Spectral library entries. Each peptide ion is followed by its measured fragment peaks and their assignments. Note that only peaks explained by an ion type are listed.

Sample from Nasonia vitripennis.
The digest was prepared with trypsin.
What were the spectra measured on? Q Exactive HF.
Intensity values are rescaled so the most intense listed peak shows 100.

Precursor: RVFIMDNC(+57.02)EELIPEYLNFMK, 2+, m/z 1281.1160
1520.7229 | 100% <b12>
1041.5054 | 82% <y8>
762.3954 | 31% <b6>
1492.7286 | 27% <a12>
539.2635 | 20% <y4>
1407.6375 | 19% <b11>
764.3625 | 15% <PEYLNF internal>
425.2210 | 13% <y3>
815.4104 | 12% <y6>
617.2916 | 12% <PEYLN internal>
390.1646 | 11% <PEY internal>
1746.8176 | 11% <b14>
1294.5559 | 11% <b10>
278.1524 | 11% <y2>
652.3483 | 11% <y5>
1272.6074 | 10% <parent-NH3²⁺>
1024.4803 | 10% <y8-NH3>
2022.9667 | 8% <b16>
227.1019 | 7% <PE internal>
503.2486 | 7% <IPEY internal>
1503.6998 | 6% <b12-NH3>
1799.8402 | 6% <y14>
1154.5903 | 6% <y9>
1165.5098 | 6% <b9>
704.3228 | 6% <b11²⁺>
2137.0132 | 6% <b17>
1909.8916 | 5% <b15>
647.7802 | 5% <b10²⁺>
1994.9814 | 4% <a16>
522.2380 | 3% <y4-NH3>
1023.5036 | 3% <y8-H2O>
Match confidence: 99%

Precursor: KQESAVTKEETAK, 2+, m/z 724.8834
129.1022 | 100% <y1-H2O>
1192.6117 | 74% <y11>
1063.5651 | 66% <y10>
716.3734 | 60% <parent-NH3²⁺>
651.8317 | 57% <b12²⁺>
652.3211 | 50% <y12-NH3²⁺>
660.8337 | 49% <y12²⁺>
240.1340 | 42% <b2-NH3>
806.4238 | 40% <y7>
643.3352 | 25% <b6>
715.8740 | 23% <parent-H2O²⁺>
239.1492 | 21% <b2-H2O>
1320.6738 | 15% <y12>
319.1974 | 15% <y3>
218.1498 | 12% <y2>
Match confidence: 99%

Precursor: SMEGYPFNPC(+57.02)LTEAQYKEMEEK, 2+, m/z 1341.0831
1755.7959 | 100% <y14>
1057.4812 | 60% <y17²⁺>
359.1709 | 44% <PFN internal>
2113.9614 | 38% <y17>
1385.6271 | 23% <y11>
540.2117 | 21% <a5>
1155.5339 | 17% <y9>
1869.8456 | 17% <y15>
665.2785 | 16% <y5>
956.4384 | 15% <y7>
878.3982 | 13% <y14²⁺>
405.1435 | 13% <b4>
793.3755 | 13% <y6>
536.2374 | 12% <y4>
1284.5767 | 11% <y10>
1048.9749 | 11% <y17-NH3²⁺>
1498.7122 | 11% <y12>
219.0798 | 11% <b2>
245.1282 | 10% <PF internal>
568.2045 | 10% <b5>
1084.4966 | 9% <y8>
935.4211 | 9% <y15²⁺>
909.3445 | 9% <b8-NH3>
926.3701 | 9% <b8>
550.1956 | 8% <b5-H2O>
217.1333 | 7% <PF-CO internal>
191.0846 | 7% <a2>
276.1551 | 7% <y2>
Match confidence: 99%

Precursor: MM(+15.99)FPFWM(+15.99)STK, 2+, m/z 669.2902
279.0825 | 100% <b2>
912.4246 | 78% <y7>
120.0808 | 68% <imm F>
848.4285 | 59% <y7-CH4SO>
1059.4950 | 44% <y8>
995.4959 | 39% <y8-CH4SO>
215.0838 | 24% <b2-CH4SO>
104.0530 | 23% <imm M>
426.1497 | 23% <b3>
362.1515 | 22% <b3-CH4SO>
129.1022 | 22% <y1-H2O>
248.1601 | 19% <y2>
147.1124 | 18% <y1>
235.0742 | 18% <M(+15.99)S internal>
217.1336 | 14% <FP-CO internal>
456.7173 | 13% <y7²⁺>
245.1290 | 13% <FP internal>
604.3056 | 12% <y5-CH4SO>
482.2253 | 12% <y4>
815.3694 | 11% <y6>
578.2427 | 11% <PFWM(+15.99) internal>
335.1921 | 11% <y3>
431.2058 | 9% <PFW internal>
159.0912 | 9% <imm W>
130.0863 | 9% <y1-NH3>
Match confidence: 85%
Other contenders: M(+15.99)MFPFWM(+15.99)STK, 15%